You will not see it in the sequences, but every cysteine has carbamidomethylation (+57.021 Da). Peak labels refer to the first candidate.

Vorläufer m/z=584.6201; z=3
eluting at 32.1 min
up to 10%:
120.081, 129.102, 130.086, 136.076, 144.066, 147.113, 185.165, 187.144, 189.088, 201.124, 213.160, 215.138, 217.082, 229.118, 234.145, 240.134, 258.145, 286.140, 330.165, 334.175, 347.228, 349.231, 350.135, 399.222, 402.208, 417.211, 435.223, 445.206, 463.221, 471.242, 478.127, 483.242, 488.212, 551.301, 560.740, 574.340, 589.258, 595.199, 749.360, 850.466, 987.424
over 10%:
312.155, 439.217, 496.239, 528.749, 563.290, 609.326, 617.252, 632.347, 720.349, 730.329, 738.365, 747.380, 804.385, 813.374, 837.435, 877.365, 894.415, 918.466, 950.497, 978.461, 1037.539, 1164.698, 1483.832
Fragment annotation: y1-H2O at 129.102, y1-NH3 at 130.086, y1 at 147.113, y2 at 234.145, y3 at 347.228, b4 at 488.212, b9 2+ at 560.740, precursor-CH4SO 3+ at 563.290, a5 at 589.258, b5 at 617.252, b6 at 730.329, y7 at 747.380, b7-CH4SO at 813.374, b7 at 877.365
Best hit: [+27.9949]-SSREELM[+15.9949]KDIGDLSK, 70%
Precursor neutral mass: 1750.838 Da

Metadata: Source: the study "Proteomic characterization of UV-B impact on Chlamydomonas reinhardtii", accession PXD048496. The sample was taken from Chlamydomonas reinhardtii. Conditions of this sample: material: cells, membrane-enriched pellet; treatment: UV-B; time: 16 h; medium: High Salt Medium. Digestion: trypsin. Recorded on Q Exactive HF.